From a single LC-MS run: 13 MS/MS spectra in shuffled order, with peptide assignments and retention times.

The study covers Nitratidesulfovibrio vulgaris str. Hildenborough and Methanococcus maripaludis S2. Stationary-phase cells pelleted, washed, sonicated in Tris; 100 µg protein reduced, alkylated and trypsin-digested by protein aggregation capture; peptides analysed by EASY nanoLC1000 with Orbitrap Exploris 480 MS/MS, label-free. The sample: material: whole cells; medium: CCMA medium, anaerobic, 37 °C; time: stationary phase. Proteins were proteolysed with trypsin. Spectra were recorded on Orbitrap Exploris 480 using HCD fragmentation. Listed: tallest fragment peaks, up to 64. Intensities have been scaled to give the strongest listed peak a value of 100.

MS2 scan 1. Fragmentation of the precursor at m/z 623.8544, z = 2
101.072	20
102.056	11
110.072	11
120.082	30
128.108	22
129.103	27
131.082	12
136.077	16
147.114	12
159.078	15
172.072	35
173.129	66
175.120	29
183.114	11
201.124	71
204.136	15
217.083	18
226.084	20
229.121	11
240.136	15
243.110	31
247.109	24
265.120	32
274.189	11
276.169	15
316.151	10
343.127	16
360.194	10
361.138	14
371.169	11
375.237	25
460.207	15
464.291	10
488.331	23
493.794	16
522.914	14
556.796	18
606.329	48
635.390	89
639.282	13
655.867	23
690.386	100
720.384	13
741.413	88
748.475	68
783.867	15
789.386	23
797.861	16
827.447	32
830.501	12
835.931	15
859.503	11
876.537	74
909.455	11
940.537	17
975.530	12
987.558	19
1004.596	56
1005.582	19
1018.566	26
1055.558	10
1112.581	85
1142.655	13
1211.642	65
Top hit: NGAQQIFLVTR
Confidence: 99%
Assigned peaks:
175.12: y(1)
276.17: y(2)
375.24: y(3)
635.39: y(5)
748.48: y(6)
876.54: y(7)
1004.60: y(8)
172.07: b(2)
243.11: b(3)
371.17: b(4)
859.50: y(7)-NH3
987.56: y(8)-NH3
493.79: y(8)-H2O++
226.08: b(3)-NH3
1055.56: b(10)-NH3
101.07: imm Q
120.08: imm F
Further peaks fit a co-eluting peptide: VTGSSEVVGDIHPEFLGK (3+, m/z 624.33): y(1) 147.11, b(2) 201.12, y(2) 204.14, y(4) 464.29, y(6) 690.39, y(7) 827.45, y(10) 1112.58, y(11) 1211.64
Recorded at 27.8 min

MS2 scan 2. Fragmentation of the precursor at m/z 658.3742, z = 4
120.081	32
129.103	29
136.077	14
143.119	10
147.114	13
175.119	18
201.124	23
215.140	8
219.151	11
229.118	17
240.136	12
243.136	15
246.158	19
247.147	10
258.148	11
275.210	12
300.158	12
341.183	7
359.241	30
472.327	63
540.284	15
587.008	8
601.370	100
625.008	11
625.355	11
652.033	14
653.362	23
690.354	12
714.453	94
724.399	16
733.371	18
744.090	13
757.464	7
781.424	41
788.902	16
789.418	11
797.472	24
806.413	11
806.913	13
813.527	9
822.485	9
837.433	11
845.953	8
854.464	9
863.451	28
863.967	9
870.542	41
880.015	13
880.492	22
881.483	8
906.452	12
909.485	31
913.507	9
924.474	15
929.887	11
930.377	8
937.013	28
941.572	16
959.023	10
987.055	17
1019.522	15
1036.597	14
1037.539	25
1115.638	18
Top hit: EKTSMLFSLPDKAGALAGVLELLAR
Confidence: 99%
Assigned peaks:
175.12: y(1)
246.16: y(2)
359.24: y(3)
472.33: y(4)
601.37: y(5)
714.45: y(6)
813.53: y(7)
870.54: y(8)
941.57: y(9)
797.47: y(16)++
258.15: b(2)
690.35: b(6)
837.43: b(7)
1037.54: b(9)
788.90: b(15)++
909.49: b(18)++
959.02: b(19)++
240.14: b(2)-H2O
341.18: b(3)-H2O
906.45: b(8)-H2O
1019.52: b(9)-H2O
201.12: internal SL
215.14: internal LE-CO
243.14: internal LE
540.28: internal PDKAGA
120.08: imm F
Recorded at 52.5 min

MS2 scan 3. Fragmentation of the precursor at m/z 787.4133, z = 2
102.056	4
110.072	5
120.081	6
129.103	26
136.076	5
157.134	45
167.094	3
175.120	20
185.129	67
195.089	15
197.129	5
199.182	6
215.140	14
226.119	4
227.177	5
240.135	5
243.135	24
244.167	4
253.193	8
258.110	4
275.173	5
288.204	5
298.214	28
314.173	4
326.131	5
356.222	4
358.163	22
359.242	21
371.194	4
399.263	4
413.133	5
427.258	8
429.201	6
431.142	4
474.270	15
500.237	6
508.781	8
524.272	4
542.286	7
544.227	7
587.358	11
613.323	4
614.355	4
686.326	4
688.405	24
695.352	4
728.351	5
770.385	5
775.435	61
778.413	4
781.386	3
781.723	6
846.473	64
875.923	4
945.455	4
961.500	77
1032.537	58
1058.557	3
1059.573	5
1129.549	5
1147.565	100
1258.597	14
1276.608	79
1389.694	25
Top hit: ALLEDADASTLDAIR
Confidence: 99%
Assigned peaks:
175.12: y(1)
288.20: y(2)
359.24: y(3)
474.27: y(4)
587.36: y(5)
688.41: y(6)
775.44: y(7)
846.47: y(8)
961.50: y(9)
1032.54: y(10)
1147.57: y(11)
1276.61: y(12)
1389.69: y(13)
695.35: y(13)++
185.13: b(2)
298.21: b(3)
427.26: b(4)
542.29: b(5)
613.32: b(6)
728.35: b(7)
1129.55: y(11)-H2O
1258.60: y(12)-H2O
524.27: b(5)-H2O
157.13: a(2)
399.26: a(4)
778.41: precursor-H2O++
197.13: internal TL-H2O
199.18: internal LL-CO
215.14: internal TL
227.18: internal LL
243.14: internal LE
258.11: internal ADA
356.22: internal LLE
358.16: internal LED
429.20: internal LEDA
431.14: internal EDAD
102.06: imm E
Recorded at 31.1 min

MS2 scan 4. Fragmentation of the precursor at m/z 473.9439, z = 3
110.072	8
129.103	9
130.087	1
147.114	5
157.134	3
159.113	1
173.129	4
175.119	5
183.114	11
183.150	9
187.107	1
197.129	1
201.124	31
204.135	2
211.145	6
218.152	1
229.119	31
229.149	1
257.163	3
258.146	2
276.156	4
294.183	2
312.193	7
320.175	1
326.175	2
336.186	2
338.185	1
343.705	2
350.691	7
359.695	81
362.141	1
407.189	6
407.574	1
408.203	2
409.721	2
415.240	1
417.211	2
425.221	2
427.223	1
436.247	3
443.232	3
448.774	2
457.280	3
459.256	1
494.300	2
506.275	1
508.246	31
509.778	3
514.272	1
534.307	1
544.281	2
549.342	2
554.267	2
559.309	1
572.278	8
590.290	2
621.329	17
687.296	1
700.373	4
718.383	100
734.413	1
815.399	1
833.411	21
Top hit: SLHSVPLHFVVKG
Confidence: 99%
Assigned peaks:
204.14: y(2)
549.34: y(5)
343.71: y(6)++
448.77: y(8)++
201.12: b(2)
338.19: b(3)
425.22: b(4)
621.33: b(6)
734.41: b(7)
436.25: b(8)++
509.78: b(9)++
559.31: b(10)++
187.11: y(2)-NH3
183.11: b(2)-H2O
320.18: b(3)-H2O
506.28: b(5)-H2O
173.13: a(2)
110.07: imm H
Further peaks fit a co-eluting peptide: IDPLTMEK (2+, m/z 473.75): y(1) 147.11, b(2) 229.12, y(2) 276.16, b(3) 326.18, y(4) 508.25, y(6) 718.38, y(7) 833.41
Recorded at 22.5 min

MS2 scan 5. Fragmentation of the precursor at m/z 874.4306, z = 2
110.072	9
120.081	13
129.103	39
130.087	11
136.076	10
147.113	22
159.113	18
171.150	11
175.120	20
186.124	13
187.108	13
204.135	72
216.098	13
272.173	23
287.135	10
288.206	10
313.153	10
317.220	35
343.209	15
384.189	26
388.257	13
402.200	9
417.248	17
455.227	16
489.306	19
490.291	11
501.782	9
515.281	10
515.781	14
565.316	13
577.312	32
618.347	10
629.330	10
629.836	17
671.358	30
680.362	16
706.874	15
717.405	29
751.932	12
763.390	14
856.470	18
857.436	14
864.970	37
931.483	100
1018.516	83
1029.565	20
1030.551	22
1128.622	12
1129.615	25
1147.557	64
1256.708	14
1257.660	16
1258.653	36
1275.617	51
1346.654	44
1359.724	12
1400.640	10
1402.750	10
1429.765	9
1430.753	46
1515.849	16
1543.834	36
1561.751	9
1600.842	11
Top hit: SVSGAAQESPAWSFAPR
Confidence: 99%
Assigned peaks:
175.12: y(1)
272.17: y(2)
343.21: y(3)
577.31: y(5)
763.39: y(6)
931.48: y(8)
1018.52: y(9)
1147.56: y(10)
1275.62: y(11)
1346.65: y(12)
1561.75: y(15)
187.11: b(2)
402.20: b(5)
313.15: b(4)-H2O
384.19: b(5)-H2O
455.23: b(6)-H2O
159.11: a(2)
216.10: internal SGA
287.14: internal SGAA
120.08: imm F
Further peaks fit a co-eluting peptide: VVDALRNNFVETAIGK (2+, m/z 873.49): y(1) 147.11, y(2) 204.14, y(3) 317.22, y(4) 388.26, y(5) 489.31, y(6) 618.35, b(10) 1128.62, b(11) 1257.66
Recorded at 29.5 min

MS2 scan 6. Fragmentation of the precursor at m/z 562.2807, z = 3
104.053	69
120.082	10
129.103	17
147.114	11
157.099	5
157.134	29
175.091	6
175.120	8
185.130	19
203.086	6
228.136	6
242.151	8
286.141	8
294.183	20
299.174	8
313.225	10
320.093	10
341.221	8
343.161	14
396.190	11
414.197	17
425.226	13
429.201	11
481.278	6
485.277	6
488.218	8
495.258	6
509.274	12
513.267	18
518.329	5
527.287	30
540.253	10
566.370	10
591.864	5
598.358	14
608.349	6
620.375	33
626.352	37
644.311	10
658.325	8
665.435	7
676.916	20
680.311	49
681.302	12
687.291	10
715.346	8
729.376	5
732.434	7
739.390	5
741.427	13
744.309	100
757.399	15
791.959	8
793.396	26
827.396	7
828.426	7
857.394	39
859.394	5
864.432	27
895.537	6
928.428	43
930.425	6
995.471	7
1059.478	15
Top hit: IAGVADVMALGM(+15.99)DMFK
Confidence: 98%
Assigned peaks:
147.11: y(1)
294.18: y(2)
425.23: y(3)
540.25: y(4)
687.29: y(5)
744.31: y(6)
857.39: y(7)
429.20: y(7)++
928.43: y(8)
1059.48: y(9)
185.13: b(2)
242.15: b(3)
341.22: b(4)
527.29: b(6)
626.35: b(7)
757.40: b(8)
828.43: b(9)
129.10: y(1)-H2O
680.31: y(6)-CH4SO
793.40: y(7)-CH4SO
864.43: y(8)-CH4SO
995.47: y(9)-CH4SO
509.27: b(6)-H2O
608.35: b(7)-H2O
739.39: b(8)-H2O
157.13: a(2)
313.23: a(4)
598.36: a(7)
157.10: internal GV
175.09: internal MA-CO
203.09: internal MA
228.14: internal AGV
286.14: internal VAD
299.17: internal AGVA
320.09: internal GM(+15.99)D
343.16: internal GVAD
104.05: imm M
120.08: imm F
Recorded at 48.1 min

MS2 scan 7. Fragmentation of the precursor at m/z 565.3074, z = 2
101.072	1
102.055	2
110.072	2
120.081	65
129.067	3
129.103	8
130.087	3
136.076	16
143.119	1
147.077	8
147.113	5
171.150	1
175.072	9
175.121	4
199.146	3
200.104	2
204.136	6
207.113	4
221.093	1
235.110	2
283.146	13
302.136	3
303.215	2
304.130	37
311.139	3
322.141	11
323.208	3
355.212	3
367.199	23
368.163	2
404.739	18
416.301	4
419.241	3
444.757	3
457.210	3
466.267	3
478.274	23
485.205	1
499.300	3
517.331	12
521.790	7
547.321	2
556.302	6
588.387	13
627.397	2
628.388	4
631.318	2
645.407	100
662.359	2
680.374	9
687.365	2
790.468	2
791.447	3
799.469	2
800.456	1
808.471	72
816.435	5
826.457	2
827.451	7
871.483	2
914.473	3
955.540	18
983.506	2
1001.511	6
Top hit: SSFYGATLRK
Confidence: 99%
Assigned peaks:
147.11: y(1)
303.22: y(2)
416.30: y(3)
588.39: y(5)
645.41: y(6)
323.21: y(6)++
808.47: y(7)
404.74: y(7)++
955.54: y(8)
478.27: y(8)++
521.79: y(9)++
175.07: b(2)
322.14: b(3)
485.21: b(4)
983.51: b(9)
129.10: y(1)-H2O
130.09: y(1)-NH3
627.40: y(6)-H2O
791.45: y(7)-NH3
304.13: b(3)-H2O
147.08: a(2)
457.21: a(4)
556.30: precursor-H2O++
101.07: internal GA-CO
129.07: internal GA
207.11: internal SF-CO
221.09: internal YG
235.11: internal SF
283.15: internal FY-CO
311.14: internal FY
368.16: internal FYG
120.08: imm F
136.08: imm Y
Recorded at 16.0 min

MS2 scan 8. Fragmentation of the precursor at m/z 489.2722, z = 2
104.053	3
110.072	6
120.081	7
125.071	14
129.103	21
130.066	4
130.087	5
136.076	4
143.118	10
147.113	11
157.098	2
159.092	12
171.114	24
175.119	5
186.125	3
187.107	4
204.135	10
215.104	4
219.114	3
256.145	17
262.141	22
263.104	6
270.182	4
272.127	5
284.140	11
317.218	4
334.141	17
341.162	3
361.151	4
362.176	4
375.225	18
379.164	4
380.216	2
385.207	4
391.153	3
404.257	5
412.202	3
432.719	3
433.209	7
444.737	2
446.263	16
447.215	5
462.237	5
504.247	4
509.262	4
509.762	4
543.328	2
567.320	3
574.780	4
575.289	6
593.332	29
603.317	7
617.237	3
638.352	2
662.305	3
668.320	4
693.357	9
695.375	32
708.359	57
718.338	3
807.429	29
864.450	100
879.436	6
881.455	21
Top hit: LGVDFAIDK
Confidence: 99%
Assigned peaks:
147.11: y(1)
262.14: y(2)
375.23: y(3)
446.26: y(4)
593.33: y(5)
708.36: y(6)
807.43: y(7)
864.45: y(8)
171.11: b(2)
270.18: b(3)
385.21: b(4)
603.32: b(6)
129.10: y(1)-H2O
130.09: y(1)-NH3
143.12: a(2)
157.10: internal GV
187.11: internal VD-CO
215.10: internal VD
219.11: internal FA
263.10: internal DF
272.13: internal GVD
334.14: internal DFA
362.18: internal VDF
433.21: internal VDFA
120.08: imm F
Recorded at 28.6 min

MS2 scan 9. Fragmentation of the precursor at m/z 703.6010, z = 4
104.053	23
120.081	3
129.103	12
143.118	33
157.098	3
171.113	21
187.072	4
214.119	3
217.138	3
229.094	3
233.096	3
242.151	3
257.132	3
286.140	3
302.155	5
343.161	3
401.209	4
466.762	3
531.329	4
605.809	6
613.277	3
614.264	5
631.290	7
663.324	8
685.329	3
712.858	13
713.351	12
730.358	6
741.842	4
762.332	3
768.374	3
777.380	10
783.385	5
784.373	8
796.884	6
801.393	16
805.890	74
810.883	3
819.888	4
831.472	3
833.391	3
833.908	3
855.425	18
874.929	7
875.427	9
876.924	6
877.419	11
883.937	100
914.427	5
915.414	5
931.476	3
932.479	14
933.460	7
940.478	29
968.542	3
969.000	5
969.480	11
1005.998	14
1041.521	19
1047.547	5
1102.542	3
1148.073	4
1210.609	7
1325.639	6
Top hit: AVMTNGGVAMIGVGEVDYDTKGDRVEK
Confidence: 99%
Assigned peaks:
531.33: y(4)
831.47: y(7)
466.76: y(8)++
1047.55: y(9)
1210.61: y(10)
605.81: y(10)++
1325.64: y(11)
663.32: y(11)++
712.86: y(12)++
777.38: y(13)++
805.89: y(14)++
855.43: y(15)++
883.94: y(16)++
940.48: y(17)++
1006.00: y(18)++
1041.52: y(19)++
1148.07: y(22)++
171.11: b(2)
302.16: b(3)
631.29: b(7)
730.36: b(8)
801.39: b(9)
1102.54: b(12)
129.10: y(1)-H2O
768.37: y(13)-H2O++
796.88: y(14)-H2O++
874.93: y(16)-H2O++
875.43: y(16)-NH3++
931.48: y(17)-H2O++
613.28: b(7)-H2O
614.26: b(7)-NH3
783.39: b(9)-H2O
784.37: b(9)-NH3
914.43: b(10)-H2O
915.41: b(10)-NH3
143.12: a(2)
157.10: internal GV
187.07: internal GE
214.12: internal GGV
229.09: internal NGG
233.10: internal MT
286.14: internal VGE
343.16: internal GVGE
104.05: imm M
Recorded at 27.0 min

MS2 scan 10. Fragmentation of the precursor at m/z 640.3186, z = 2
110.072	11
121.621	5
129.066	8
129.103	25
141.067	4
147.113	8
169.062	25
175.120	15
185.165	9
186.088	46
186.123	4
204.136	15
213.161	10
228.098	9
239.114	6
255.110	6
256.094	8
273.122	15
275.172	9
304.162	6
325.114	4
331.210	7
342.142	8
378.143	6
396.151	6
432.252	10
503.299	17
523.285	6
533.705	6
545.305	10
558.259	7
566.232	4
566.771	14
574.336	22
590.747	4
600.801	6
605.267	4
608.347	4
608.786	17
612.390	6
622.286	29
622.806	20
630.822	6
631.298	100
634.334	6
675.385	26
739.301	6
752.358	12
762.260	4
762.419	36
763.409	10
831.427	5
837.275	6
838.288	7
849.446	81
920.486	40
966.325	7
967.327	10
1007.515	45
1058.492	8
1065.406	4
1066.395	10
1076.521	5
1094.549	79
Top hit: GQSSASSTAATGVR
Confidence: 99%
Assigned peaks:
175.12: y(1)
331.21: y(3)
432.25: y(4)
503.30: y(5)
574.34: y(6)
675.39: y(7)
762.42: y(8)
849.45: y(9)
920.49: y(10)
1007.52: y(11)
1094.55: y(12)
186.09: b(2)
273.12: b(3)
605.27: b(7)
831.43: y(9)-H2O
1076.52: y(12)-H2O
169.06: b(2)-NH3
255.11: b(3)-H2O
256.09: b(3)-NH3
342.14: b(4)-H2O
Recorded at 7.9 min

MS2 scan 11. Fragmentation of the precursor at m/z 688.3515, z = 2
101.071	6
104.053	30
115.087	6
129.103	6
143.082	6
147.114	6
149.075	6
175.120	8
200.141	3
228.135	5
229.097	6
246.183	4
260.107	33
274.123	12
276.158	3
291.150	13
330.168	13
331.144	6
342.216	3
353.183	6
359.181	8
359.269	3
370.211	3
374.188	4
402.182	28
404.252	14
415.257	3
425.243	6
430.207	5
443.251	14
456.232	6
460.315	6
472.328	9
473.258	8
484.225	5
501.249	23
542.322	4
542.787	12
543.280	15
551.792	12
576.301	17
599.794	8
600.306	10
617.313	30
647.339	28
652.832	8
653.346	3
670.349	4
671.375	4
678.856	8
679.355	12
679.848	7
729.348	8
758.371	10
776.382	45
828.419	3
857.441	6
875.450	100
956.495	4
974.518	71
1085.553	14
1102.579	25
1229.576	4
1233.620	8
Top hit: AAMQVVEAGDKEK
Confidence: 99%
Assigned peaks:
147.11: y(1)
276.16: y(2)
404.25: y(3)
576.30: y(5)
647.34: y(6)
776.38: y(7)
875.45: y(8)
974.52: y(9)
1102.58: y(10)
551.79: y(10)++
1233.62: y(11)
617.31: y(11)++
652.83: y(12)++
143.08: b(2)
274.12: b(3)
402.18: b(4)
501.25: b(5)
129.10: y(1)-H2O
758.37: y(7)-H2O
857.44: y(8)-H2O
1085.55: y(10)-NH3
542.79: y(10)-H2O++
543.28: y(10)-NH3++
484.23: b(5)-NH3
115.09: a(2)
374.19: a(4)
473.26: a(5)
200.14: internal QV-CO
228.14: internal QV
260.11: internal MQ
331.14: internal AMQ
101.07: imm Q
104.05: imm M
Recorded at 11.6 min

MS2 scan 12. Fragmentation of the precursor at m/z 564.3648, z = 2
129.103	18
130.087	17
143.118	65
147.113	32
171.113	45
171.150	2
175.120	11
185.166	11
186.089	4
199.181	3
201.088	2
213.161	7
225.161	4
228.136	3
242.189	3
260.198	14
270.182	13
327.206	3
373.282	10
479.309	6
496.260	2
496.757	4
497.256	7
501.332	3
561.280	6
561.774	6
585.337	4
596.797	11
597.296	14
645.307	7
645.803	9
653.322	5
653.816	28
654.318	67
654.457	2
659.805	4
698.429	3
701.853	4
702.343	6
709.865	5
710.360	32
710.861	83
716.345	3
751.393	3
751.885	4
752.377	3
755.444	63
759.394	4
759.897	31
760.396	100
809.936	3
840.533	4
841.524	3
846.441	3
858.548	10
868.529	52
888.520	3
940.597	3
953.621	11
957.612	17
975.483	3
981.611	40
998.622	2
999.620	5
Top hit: GIVTRLDILK
Confidence: 99%
Assigned peaks:
147.11: y(1)
260.20: y(2)
373.28: y(3)
858.55: y(7)
957.61: y(8)
479.31: y(8)++
171.11: b(2)
270.18: b(3)
755.44: b(7)
868.53: b(8)
981.61: b(9)
129.10: y(1)-H2O
130.09: y(1)-NH3
840.53: y(7)-H2O
841.52: y(7)-NH3
143.12: a(2)
242.19: a(3)
953.62: a(9)
185.17: internal IV-CO
213.16: internal IV
Recorded at 27.1 min

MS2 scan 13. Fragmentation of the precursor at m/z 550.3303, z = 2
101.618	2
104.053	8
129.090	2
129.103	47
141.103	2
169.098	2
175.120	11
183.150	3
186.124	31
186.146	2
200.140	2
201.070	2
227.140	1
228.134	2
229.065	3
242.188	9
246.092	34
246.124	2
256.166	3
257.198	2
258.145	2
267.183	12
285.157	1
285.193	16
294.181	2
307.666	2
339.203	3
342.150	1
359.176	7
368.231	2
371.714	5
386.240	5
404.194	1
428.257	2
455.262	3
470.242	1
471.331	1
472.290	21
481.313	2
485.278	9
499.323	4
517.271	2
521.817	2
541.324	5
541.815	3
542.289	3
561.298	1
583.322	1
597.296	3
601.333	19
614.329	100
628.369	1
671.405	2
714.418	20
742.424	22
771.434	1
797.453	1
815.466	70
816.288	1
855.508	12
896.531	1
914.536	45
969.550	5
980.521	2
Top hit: GKVTIEPLSR
Confidence: 99%
Assigned peaks:
175.12: y(1)
472.29: y(4)
601.33: y(5)
714.42: y(6)
815.47: y(7)
914.54: y(8)
521.82: y(9)++
186.12: b(2)
285.19: b(3)
386.24: b(4)
499.32: b(5)
628.37: b(6)
455.26: y(4)-NH3
583.32: y(5)-H2O
797.45: y(7)-H2O
896.53: y(8)-H2O
169.10: b(2)-NH3
267.18: b(3)-H2O
368.23: b(4)-H2O
481.31: b(5)-H2O
257.20: a(3)
471.33: a(5)
541.32: precursor-H2O++
541.82: precursor-NH3++
Further peaks fit a co-eluting peptide: MNLKPLNDR (2+, m/z 550.80): b(2) 246.09, b(3) 359.18, y(5) 614.33, y(6) 742.42, y(7) 855.51, y(8) 969.55
Recorded at 15.2 min